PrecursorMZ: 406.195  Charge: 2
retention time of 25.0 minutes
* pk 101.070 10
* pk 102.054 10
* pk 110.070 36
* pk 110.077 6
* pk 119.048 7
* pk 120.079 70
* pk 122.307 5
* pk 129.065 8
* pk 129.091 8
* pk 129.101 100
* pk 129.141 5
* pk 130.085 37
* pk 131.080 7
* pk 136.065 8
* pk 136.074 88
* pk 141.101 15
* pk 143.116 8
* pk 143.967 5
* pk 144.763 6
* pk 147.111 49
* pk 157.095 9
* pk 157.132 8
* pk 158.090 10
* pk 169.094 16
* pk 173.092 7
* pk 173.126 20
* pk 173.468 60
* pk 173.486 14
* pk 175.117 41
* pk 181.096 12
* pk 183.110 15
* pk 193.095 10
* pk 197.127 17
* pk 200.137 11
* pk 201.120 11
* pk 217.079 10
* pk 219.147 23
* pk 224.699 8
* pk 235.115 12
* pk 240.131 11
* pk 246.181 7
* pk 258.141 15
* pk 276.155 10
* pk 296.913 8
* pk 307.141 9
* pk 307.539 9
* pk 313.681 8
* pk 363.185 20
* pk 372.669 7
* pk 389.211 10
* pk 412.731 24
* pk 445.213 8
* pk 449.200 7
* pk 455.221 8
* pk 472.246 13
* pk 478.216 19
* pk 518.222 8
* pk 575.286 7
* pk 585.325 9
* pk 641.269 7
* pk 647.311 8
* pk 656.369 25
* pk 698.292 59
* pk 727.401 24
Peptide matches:
- IGYDSEK: likely, 70%
- LGYDSEK: long shot, 30%
The I/L forms fit the peaks equally well.
Measured neutral mass: 810.375 Da
Interpreted peaks, assuming the first:
* pk 101.070 10 none
* pk 102.054 10 imm E
* pk 110.070 36 none
* pk 110.077 6 none
* pk 119.048 7 none
* pk 120.079 70 none
* pk 122.307 5 none
* pk 129.065 8 none
* pk 129.091 8 none
* pk 129.101 100 y1-H2O
* pk 129.141 5 none
* pk 130.085 37 y1-NH3
* pk 131.080 7 none
* pk 136.065 8 none
* pk 136.074 88 imm Y
* pk 141.101 15 none
* pk 143.116 8 a2
* pk 143.967 5 none
* pk 144.763 6 none
* pk 147.111 49 y1
* pk 157.095 9 none
* pk 157.132 8 none
* pk 158.090 10 none
* pk 169.094 16 none
* pk 173.092 7 none
* pk 173.126 20 none
* pk 173.468 60 none
* pk 173.486 14 none
* pk 175.117 41 none
* pk 181.096 12 none
* pk 183.110 15 none
* pk 193.095 10 none
* pk 197.127 17 none
* pk 200.137 11 none
* pk 201.120 11 none
* pk 217.079 10 none
* pk 219.147 23 none
* pk 224.699 8 none
* pk 235.115 12 none
* pk 240.131 11 none
* pk 246.181 7 none
* pk 258.141 15 y2-H2O
* pk 276.155 10 y2
* pk 296.913 8 none
* pk 307.141 9 none
* pk 307.539 9 none
* pk 313.681 8 none
* pk 363.185 20 y3
* pk 372.669 7 none
* pk 389.211 10 none
* pk 412.731 24 none
* pk 445.213 8 none
* pk 449.200 7 b4
* pk 455.221 8 none
* pk 472.246 13 none
* pk 478.216 19 y4
* pk 518.222 8 b5-H2O
* pk 575.286 7 none
* pk 585.325 9 none
* pk 641.269 7 y5
* pk 647.311 8 none
* pk 656.369 25 none
* pk 698.292 59 y6
* pk 727.401 24 none

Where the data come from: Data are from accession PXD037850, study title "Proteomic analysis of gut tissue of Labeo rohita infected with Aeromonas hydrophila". Origin (species): Labeo rohita. Sample details: material: intestine tissue; treatment: vehicle (PBS injection); time: 48 hours post infection. For digestion, trypsin was used. Instrument and fragmentation method: Orbitrap Fusion, HCD.